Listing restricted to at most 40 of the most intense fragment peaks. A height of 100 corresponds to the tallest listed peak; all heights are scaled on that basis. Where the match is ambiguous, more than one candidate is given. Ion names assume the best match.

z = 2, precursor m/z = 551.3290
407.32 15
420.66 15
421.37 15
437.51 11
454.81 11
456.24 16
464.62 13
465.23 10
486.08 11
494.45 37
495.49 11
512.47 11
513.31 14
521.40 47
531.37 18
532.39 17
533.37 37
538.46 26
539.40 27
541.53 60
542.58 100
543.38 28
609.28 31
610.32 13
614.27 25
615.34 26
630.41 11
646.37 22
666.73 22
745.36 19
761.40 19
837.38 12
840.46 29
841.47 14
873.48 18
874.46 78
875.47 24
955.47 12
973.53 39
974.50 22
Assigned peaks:
456.24 → b4
513.31 → y5-H2O
531.37 → y5
542.58 → precursor-H2O^2+
646.37 → y6
761.40 → y7
874.46 → y8
875.47 → y8 13C
955.47 → b9
973.53 → y9
974.50 → y9 13C
Sequences that fit:
1. KVLDDLSIAK - 0.99
Calculated mass: 1100.6441 Da
Backbone bonds with an ion: 6 of 9
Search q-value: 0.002
Protein's organism: Magallana gigas
Precursor neutral mass: 1100.643 Da

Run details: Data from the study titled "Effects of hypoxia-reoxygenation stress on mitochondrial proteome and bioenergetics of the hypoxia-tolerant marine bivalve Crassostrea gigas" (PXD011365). Species sampled: Magallana gigas. Experimental condition: material: gill mitochondria; extract: phosphoprotein-enriched mitochondrial proteins. The peptides come from proteins digested with trypsin. Fragments were measured at unit resolution, so match them within 0.5 m/z.